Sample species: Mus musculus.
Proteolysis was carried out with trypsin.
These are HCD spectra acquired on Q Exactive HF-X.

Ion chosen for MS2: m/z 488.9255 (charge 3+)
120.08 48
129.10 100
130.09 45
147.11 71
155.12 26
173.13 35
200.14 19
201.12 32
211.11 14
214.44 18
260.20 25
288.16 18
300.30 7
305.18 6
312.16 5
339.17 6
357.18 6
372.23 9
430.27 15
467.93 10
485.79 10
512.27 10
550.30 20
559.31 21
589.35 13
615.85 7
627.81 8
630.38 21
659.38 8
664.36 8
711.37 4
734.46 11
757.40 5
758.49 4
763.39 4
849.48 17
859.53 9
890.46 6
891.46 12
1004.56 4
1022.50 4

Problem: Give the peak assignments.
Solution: 147.11 -> y1; 260.20 -> y2; 630.38 -> y5; 758.49 -> y6; 859.53 -> y7; 430.27 -> y7++; 559.31 -> y9++; 615.85 -> y10++; 129.10 -> y1-H2O; 130.09 -> y1-NH3; 485.79 -> y8-H2O++; 550.30 -> y9-H2O++

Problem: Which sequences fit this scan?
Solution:
1. M(ox)SLEETKEQILK [almost certain, 99%]

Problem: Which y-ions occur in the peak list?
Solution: y1, y2, y5, y6, y7, y9 and y10.

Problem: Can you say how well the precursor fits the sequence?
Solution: The error is +0.4 ppm relative to the theoretical m/z of 488.9253.

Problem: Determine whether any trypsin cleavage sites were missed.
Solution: Cleavage was missed after K7, for a total of 1.